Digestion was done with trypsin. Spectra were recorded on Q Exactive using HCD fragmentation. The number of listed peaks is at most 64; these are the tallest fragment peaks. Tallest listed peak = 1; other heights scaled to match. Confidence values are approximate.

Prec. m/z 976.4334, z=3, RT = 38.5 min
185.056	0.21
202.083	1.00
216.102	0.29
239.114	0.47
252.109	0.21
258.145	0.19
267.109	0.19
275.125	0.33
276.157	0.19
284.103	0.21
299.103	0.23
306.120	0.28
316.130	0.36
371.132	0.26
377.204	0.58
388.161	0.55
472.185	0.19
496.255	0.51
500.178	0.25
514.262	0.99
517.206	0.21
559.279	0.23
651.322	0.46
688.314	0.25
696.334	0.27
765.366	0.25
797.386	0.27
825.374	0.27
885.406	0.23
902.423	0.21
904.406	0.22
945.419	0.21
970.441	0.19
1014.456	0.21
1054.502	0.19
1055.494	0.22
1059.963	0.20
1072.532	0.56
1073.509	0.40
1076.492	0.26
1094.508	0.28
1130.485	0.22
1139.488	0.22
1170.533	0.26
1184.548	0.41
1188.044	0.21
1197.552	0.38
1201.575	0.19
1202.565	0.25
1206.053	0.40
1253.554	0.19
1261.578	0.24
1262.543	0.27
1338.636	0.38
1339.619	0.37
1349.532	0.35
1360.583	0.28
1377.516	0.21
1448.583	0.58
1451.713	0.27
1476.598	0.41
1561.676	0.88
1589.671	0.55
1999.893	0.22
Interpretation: unassigned
Observed mass: 2926.278 Da